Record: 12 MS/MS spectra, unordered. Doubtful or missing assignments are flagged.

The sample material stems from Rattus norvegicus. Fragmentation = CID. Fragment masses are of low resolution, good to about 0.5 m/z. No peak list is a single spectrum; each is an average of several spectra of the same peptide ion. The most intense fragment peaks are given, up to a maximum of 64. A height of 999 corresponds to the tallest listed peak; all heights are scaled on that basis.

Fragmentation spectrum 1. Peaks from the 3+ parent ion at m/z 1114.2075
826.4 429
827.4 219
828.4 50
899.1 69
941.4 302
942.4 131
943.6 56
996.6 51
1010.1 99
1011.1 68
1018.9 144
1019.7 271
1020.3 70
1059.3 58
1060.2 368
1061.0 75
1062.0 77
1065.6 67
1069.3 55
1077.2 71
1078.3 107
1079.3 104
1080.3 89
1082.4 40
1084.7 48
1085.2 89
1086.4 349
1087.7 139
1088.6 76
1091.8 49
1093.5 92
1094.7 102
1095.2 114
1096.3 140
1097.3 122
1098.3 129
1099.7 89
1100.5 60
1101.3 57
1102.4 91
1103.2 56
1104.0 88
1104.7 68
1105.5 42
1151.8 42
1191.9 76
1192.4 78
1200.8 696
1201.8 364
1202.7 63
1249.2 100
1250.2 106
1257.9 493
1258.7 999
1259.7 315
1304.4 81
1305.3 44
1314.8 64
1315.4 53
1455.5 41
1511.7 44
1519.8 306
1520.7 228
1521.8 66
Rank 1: IGIFSENEEVADRAYTGREFDDLPLAEQR
Certainty: probable, 90%
Chemical formula: C145H222N40O51 | Matched intensity: 33% | Bond coverage: 4 of 28 | Protein: Sarcoplasmic/endoplasmic reticulum calcium ATPase 1 (Atp2a1, Q64578)
Assignments:
y7: 826.4
y8: 941.4
y17^2+: 1018.9
b12: 1304.4
b21^2+: 1200.8
b22^2+: 1257.9
b27^2+: 1519.8
y17-H2O^2+: 1010.1
b22-H2O^2+: 1249.2
y7 M+1: 827.4
y8 M+1: 942.4
b12 M+1: 1305.3

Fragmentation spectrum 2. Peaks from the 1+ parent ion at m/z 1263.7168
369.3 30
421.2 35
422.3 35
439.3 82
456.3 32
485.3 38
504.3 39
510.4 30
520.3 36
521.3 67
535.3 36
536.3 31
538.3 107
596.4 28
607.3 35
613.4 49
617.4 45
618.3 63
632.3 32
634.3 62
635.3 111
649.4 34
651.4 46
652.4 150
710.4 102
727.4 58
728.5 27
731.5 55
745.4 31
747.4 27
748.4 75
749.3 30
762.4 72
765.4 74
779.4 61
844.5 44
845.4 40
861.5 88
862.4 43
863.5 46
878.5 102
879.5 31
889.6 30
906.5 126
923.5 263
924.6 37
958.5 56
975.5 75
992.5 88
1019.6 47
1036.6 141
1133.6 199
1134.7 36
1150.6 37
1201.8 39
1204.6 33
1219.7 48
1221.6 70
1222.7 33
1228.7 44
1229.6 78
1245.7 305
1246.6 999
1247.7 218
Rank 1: LNIPVNQVNPR
Certainty: confident, 99%
Chemical formula: C55H94N18O16 | Matched intensity: 49% | Bond coverage: 4 of 10 | Protein: Sodium/potassium-transporting ATPase subunit alpha-1 (Atp1a1, P06685)
Assignments:
y8: 923.5
y9: 1036.6
b8: 878.5
b9: 992.5
y6-NH3: 710.4
y8-NH3: 906.5
y10-NH3: 1133.6
b8-NH3: 861.5
p-H2O: 1245.7
p-NH3: 1246.6
b8-NH3 M+1: 862.4
b8 M+1: 879.5
y8 M+1: 924.6
y10-NH3 M+1: 1134.7

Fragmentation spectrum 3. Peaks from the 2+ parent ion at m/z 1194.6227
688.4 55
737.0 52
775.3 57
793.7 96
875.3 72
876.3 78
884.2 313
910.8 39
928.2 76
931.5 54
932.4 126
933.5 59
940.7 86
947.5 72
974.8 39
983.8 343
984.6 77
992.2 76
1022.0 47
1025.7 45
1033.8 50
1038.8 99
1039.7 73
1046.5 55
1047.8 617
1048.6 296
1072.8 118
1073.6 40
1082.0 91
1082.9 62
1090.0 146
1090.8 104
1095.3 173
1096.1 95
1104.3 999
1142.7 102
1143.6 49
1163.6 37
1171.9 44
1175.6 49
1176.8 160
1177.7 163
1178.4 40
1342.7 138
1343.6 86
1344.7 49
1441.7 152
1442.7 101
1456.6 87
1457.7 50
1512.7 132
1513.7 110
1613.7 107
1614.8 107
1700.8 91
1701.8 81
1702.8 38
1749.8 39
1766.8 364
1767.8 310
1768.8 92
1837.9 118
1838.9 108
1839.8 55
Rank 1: MLTYLPGRPIAEVATSHQQLY
Certainty: confident, 99%
Chemical formula: C108H170N28O31S | Matched intensity: 69% | Bond coverage: 16 of 20
Assignments:
y5: 688.4
y6: 775.3
y7: 876.3
y8: 947.5
y9: 1046.5
y10: 1175.6
y13: 1456.6
y16: 1766.8
y16^2+: 884.2
y17^2+: 940.7
y18^2+: 1022.0
y19^2+: 1072.8
b8: 932.4
b10: 1142.7
b12: 1342.7
b13: 1441.7
b14: 1512.7
b15: 1613.7
b16: 1700.8
b17: 1837.9
b18^2+: 983.8
b19^2+: 1047.8
b20^2+: 1104.3
y16-NH3: 1749.8
y17-H2O^2+: 931.5
b8 M+1: 933.5
b10 M+1: 1143.6
b12 M+1: 1343.6
b13 M+1: 1442.7
y13 M+1: 1457.7
b14 M+1: 1513.7
b15 M+1: 1614.8
b16 M+1: 1701.8
y16 M+1: 1767.8
b17 M+1: 1838.9

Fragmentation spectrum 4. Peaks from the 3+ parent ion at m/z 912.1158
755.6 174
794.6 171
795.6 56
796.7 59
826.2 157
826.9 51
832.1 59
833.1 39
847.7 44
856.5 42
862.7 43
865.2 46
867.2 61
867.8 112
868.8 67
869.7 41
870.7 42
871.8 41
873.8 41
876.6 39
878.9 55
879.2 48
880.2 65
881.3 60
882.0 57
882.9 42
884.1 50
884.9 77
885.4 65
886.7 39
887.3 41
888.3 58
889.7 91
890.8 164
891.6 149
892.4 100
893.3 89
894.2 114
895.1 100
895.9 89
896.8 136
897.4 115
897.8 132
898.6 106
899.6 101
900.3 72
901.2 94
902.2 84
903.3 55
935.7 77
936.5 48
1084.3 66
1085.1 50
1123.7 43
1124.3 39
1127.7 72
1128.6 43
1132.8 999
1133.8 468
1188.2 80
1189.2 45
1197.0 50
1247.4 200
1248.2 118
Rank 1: LQTQPPSLPGQPPM[+15.9949]YSGTIDC[+57.0215]FRK
Certainty: probable, 90%
Chemical formula: C120H188N32O37S2 | Matched intensity: 26% | Bond coverage: 3 of 23 | Protein: Mitochondrial carnitine/acylcarnitine carrier protein (Slc25a20, P97521)
Assignments:
y13^2+: 794.6
y20^2+: 1132.8
y20^3+: 755.6
y22^2+: 1247.4
b17-H2O^2+: 889.7

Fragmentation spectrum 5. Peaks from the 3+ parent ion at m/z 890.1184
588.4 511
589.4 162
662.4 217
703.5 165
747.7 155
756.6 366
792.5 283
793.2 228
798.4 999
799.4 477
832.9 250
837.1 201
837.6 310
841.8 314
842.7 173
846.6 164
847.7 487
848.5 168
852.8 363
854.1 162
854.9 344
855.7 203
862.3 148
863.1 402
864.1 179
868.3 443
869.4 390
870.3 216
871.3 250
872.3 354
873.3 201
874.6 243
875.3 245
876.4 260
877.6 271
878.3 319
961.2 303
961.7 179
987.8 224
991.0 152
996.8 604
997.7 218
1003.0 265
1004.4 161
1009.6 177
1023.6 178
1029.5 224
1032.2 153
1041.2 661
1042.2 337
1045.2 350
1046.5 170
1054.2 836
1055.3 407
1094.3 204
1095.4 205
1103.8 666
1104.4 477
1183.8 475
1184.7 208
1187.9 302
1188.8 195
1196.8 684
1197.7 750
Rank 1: LYWVDAFFDKIEHSTLDGLDRK
Certainty: confident, 99%
Chemical formula: C124H182N30O36 | Matched intensity: 30% | Bond coverage: 11 of 21 | Protein: Low-density lipoprotein receptor-related protein 2 (Lrp2, P98158)
Assignments:
y5: 588.4
y6: 703.5
y9: 1004.4
y13^2+: 756.6
y16^2+: 961.2
y17^2+: 996.8
y18^2+: 1054.2
y19^2+: 1103.8
y20^2+: 1196.8
b13^2+: 832.9
b14^2+: 876.4
b17^2+: 1041.2
b20^2+: 1183.8
y5 M+1: 589.4

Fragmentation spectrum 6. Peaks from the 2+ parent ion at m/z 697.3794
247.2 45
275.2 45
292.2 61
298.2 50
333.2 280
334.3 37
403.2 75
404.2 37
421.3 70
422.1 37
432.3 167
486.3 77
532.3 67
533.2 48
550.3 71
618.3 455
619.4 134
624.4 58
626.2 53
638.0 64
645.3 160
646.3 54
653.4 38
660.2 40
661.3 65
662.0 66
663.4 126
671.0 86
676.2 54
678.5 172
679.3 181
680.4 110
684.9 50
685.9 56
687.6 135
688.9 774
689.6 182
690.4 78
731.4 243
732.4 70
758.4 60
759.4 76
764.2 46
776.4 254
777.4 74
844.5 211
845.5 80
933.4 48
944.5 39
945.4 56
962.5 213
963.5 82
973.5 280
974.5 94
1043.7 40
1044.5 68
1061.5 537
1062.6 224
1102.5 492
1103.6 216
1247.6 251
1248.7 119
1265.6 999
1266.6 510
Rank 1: KYEELLWVWK
Certainty: confident, 99%
Chemical formula: C70H100N14O16 | Matched intensity: 71% | Bond coverage: 9 of 9 | Protein: Angiotensin-converting enzyme (Ace, P47820)
Assignments:
y2: 333.2
y3: 432.3
y4: 618.3
y5: 731.4
y6: 844.5
y7: 973.5
y8: 1102.5
y9: 1265.6
b2: 292.2
b3: 421.3
b4: 550.3
b5: 663.4
b6: 776.4
b7: 962.5
b8: 1061.5
b9: 1247.6
b2-NH3: 275.2
b3-H2O: 403.2
b4-H2O: 532.3
b5-H2O: 645.3
b6-H2O: 758.4
b6-NH3: 759.4
b7-H2O: 944.5
b7-NH3: 945.4
b8-NH3: 1044.5
y4 M+1: 619.4
y5 M+1: 732.4
b6 M+1: 777.4
y6 M+1: 845.5
b7 M+1: 963.5
y7 M+1: 974.5
b8 M+1: 1062.6
y8 M+1: 1103.6
b9 M+1: 1248.7
y9 M+1: 1266.6

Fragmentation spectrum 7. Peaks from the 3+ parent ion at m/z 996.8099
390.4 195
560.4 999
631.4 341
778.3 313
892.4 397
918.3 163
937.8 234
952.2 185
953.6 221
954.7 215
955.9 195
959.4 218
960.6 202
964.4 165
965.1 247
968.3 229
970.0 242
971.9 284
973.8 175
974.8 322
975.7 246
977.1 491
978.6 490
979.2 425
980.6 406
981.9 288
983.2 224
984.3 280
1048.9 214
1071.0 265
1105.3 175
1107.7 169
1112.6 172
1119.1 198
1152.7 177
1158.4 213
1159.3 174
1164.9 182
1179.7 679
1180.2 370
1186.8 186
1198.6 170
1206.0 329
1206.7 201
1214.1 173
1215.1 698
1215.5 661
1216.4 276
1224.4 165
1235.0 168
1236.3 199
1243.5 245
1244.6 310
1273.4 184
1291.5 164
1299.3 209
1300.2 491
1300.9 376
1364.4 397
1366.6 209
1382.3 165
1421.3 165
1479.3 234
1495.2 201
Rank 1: LLTMEM[+15.9949]NPDYAAITQQM[+15.9949]LNFAGLQDK
Certainty: possible, 50%
Competing matches: LLTM[+15.9949]EMNPDYAAITQQM[+15.9949]LNFAGLQDK, possible, 40%
The peaks do not settle the modification site.
Protein: Catechol O-methyltransferase (Comt, P22734)
Assignments for the leading candidate:
y3: 390.4
y5: 560.4
y6: 631.4
y7: 778.3
y8: 892.4
y10: 1152.7
y17^2+: 964.4
y19^2+: 1071.0
b10: 1224.4
b12: 1366.6
b18^2+: 1048.9
b20^2+: 1179.7
b21^2+: 1215.1
b22^2+: 1243.5
b23^2+: 1300.2
b24^2+: 1364.4
b21-H2O^2+: 1206.0

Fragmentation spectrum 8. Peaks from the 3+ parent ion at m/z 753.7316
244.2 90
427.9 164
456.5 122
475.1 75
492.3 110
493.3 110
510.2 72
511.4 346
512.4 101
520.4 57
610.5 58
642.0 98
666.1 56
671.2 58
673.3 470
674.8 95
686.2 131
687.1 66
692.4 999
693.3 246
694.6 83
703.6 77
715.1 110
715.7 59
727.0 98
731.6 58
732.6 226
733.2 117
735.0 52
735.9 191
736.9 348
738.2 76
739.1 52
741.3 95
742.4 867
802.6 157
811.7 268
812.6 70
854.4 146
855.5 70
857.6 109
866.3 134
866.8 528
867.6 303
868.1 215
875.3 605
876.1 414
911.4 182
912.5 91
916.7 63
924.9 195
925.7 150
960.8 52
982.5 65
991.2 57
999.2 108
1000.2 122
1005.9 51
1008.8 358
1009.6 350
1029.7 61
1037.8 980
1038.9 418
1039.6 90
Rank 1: GQGPAVQEPLKDQGPM[+15.9949]VPGLPK
Certainty: confident, 99%
Chemical formula: C99H163N27O31S | Matched intensity: 47% | Bond coverage: 12 of 21 | Protein: Microtubule-associated protein 6 (Map6, Q63560)
Assignments:
y2: 244.2
y5: 511.4
y8: 854.4
y8^2+: 427.9
y9: 911.4
y9^2+: 456.5
y10: 1039.6
y10^2+: 520.4
y12^2+: 642.0
y15^2+: 811.7
y17^2+: 924.9
y18^2+: 960.8
y19^3+: 673.3
y20^2+: 1037.8
y20^3+: 692.4
b6: 510.2
b13^2+: 674.8
b14^2+: 703.6
y15-H2O^2+: 802.6
y16^2+ or b17^2+: 875.3
b20^2+ or y19^2+: 1008.8
y5 M+1: 512.4
y8 M+1: 855.5
y9 M+1: 912.5

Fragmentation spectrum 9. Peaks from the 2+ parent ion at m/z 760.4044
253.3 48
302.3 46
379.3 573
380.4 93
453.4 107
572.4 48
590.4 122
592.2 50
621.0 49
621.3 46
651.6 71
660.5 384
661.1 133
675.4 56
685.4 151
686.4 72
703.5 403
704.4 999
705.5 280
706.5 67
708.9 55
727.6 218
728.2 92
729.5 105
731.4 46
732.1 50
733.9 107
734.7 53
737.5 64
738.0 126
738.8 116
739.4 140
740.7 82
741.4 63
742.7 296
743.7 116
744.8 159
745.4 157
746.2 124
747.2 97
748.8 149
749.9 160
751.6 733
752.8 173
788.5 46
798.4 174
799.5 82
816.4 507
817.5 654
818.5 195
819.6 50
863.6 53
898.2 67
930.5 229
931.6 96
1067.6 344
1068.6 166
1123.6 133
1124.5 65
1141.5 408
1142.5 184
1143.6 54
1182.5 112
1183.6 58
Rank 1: LSHDHLLPLDFGR
Certainty: confident, 99%
Chemical formula: C69H106N20O19 | Matched intensity: 68% | Bond coverage: 7 of 12 | Protein: Transferrin receptor protein 2 (Tfr2, B2GUY2)
Assignments:
y3: 379.3
y6: 704.4
y7: 817.5
y8: 930.5
y9: 1067.6
y10: 1182.5
y11^2+: 660.5
b4: 453.4
b6: 703.5
b7: 816.4
b10: 1141.5
b5-H2O: 572.4
b6-H2O: 685.4
b7-H2O: 798.4
b10-H2O: 1123.6
a6: 675.4
a7: 788.5
b5 or y5-NH3: 590.4
p-H2O^2+: 751.6
y3 M+1: 380.4
y6 M+1: 705.5
b7-H2O M+1: 799.5
y7 M+1: 818.5
y8 M+1: 931.6
y9 M+1: 1068.6
b10-H2O M+1: 1124.5
b10 M+1: 1142.5
y10 M+1: 1183.6

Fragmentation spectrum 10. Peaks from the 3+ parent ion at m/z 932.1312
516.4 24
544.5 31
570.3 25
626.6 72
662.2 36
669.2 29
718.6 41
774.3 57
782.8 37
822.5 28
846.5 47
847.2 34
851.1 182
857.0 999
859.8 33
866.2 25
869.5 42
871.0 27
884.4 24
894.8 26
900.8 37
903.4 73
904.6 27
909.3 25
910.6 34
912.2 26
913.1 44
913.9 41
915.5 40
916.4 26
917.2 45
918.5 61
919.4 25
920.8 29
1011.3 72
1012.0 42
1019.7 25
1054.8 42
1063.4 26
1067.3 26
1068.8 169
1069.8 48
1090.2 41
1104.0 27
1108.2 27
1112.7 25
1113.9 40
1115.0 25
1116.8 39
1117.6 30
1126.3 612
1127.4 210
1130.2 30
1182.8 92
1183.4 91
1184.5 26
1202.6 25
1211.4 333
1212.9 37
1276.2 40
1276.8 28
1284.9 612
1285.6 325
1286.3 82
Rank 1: LIFGIDDESLQQIAHGMGTVVMEYK
Certainty: confident, 99%
Chemical formula: C124H196N30O39S2 | Matched intensity: 55% | Bond coverage: 10 of 24 | Protein: Immunity-related GTPase family M protein (Irgm, Q6AYC2)
Assignments:
y4: 570.3
y5: 669.2
y15^2+: 846.5
y19^2+: 1068.8
y20^2+: 1126.3
y21^2+: 1182.8
y22^2+: 1211.4
y23^2+: 1284.9
y23^3+: 857.0
b7: 774.3
b8: 903.4
b8 M+1: 904.6

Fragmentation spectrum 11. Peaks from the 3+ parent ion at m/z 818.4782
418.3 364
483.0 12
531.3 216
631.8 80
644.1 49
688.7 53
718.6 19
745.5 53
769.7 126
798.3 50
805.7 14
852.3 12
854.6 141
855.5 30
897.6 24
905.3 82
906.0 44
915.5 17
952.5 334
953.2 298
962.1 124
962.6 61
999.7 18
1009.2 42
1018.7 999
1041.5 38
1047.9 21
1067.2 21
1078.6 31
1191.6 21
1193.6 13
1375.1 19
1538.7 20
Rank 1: NIILM[+15.9949]ALLHVGALYGITLIPSSK
Certainty: probable, 90%
Chemical formula: C114H193N27O30S | Matched intensity: 76% | Bond coverage: 8 of 22 | Protein: Acyl-CoA desaturase 1 (Scd1, P07308)
Assignments:
y4: 418.3
y5: 531.3
y7: 745.5
y9: 915.5
y10: 1078.6
b13^2+: 688.7
b14: 1538.7
b15^2+: 798.3
b16^2+: 854.6
b17^2+: 905.3
b18^2+: 962.1
b19^2+: 1018.7
b20^2+: 1067.2
y9-H2O: 897.6
b18-H2O^2+: 953.2
b14^2+ or y15-H2O^2+: 769.7

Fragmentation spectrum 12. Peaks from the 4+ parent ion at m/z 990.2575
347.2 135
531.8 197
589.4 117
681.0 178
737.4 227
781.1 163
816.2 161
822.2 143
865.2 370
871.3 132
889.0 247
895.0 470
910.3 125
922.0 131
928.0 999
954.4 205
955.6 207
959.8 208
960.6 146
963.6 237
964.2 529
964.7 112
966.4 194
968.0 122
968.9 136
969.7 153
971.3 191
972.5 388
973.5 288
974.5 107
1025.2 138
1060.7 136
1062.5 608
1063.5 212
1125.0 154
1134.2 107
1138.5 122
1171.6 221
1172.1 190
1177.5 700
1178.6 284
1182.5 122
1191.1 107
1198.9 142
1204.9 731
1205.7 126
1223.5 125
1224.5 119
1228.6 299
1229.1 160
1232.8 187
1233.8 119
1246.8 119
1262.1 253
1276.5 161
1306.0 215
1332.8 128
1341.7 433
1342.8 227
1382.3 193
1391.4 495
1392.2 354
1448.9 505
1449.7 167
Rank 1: LPLPLGKDEGQIVLSGDSGTAAENTFAVDPDSGFLVATR
Certainty: probable, 90%
Chemical formula: C174H277N45O60 | Matched intensity: 38% | Bond coverage: 13 of 38
Assignments:
y3: 347.2
y10: 1062.5
y10^2+: 531.8
y11: 1177.5
y11^2+: 589.4
y12: 1276.5
y18^2+: 955.6
b9: 963.6
b13^2+: 681.0
b14^2+: 737.4
b15^2+: 781.1
b21^2+: 1025.2
b22^2+: 1060.7
b23^2+: 1125.0
b24^2+: 1182.5
b25^2+: 1232.8
b27^2+: 1341.7
b28^2+: 1391.4
b29^2+: 1448.9
b28-H2O^2+: 1382.3
b27-H2O^2+ or a13: 1332.8
y10 M+1: 1063.5
y11 M+1: 1178.6